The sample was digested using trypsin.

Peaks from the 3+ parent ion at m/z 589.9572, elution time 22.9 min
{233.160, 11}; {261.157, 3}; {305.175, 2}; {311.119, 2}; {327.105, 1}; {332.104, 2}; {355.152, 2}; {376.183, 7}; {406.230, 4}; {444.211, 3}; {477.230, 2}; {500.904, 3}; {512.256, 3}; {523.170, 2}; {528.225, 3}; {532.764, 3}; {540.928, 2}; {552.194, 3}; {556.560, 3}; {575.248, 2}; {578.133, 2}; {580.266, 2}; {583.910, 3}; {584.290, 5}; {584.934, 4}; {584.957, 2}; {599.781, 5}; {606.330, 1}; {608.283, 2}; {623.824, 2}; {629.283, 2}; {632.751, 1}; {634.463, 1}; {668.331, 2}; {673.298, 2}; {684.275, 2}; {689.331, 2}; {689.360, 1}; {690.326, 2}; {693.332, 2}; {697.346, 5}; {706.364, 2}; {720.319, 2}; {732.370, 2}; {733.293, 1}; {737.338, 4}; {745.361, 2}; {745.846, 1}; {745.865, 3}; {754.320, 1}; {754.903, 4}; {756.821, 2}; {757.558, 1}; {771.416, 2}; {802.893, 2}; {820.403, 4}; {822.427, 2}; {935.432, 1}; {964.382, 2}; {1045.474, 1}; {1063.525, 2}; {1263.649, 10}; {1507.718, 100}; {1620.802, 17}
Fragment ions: 305.175 [y3 +TGK] | 406.230 [y4 +T] | 706.364 [y7 +SNV] | 820.403 [y8 +N] | 1063.525 [y10 +DK] | 1263.649 [y12 +SL] | 1507.718 [y14 +DE] | 1620.802 [y15 +I] | 261.157 [b2 +FI] | 376.183 [b3 +D] | 689.360 [y7-NH3] | 623.824 [y12-NH3^2+] | 745.361 [y14-H2O^2+] | 745.846 [y14-NH3^2+] | 1045.474 [b9-NH3] | 673.298 [b12-NH3^2+] | 233.160 [a2] | 584.290 [precursor-NH3^3+] | 332.104 [internal DES] | 745.865 [y14-H2O^2+ isotope]
Peptide: FIDESLDKNSNVTTGK - 0.99
Elemental formula: C75H122N20O29
Calculated mass: 1766.8687 Da
Precursor mass error: -10.7 ppm
Matched intensity: 64%
Backbone bonds with an ion: 9 of 15
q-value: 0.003
Order not fixed by the main ion series: S5-L6, D7-K8, S10-V12, T14-K16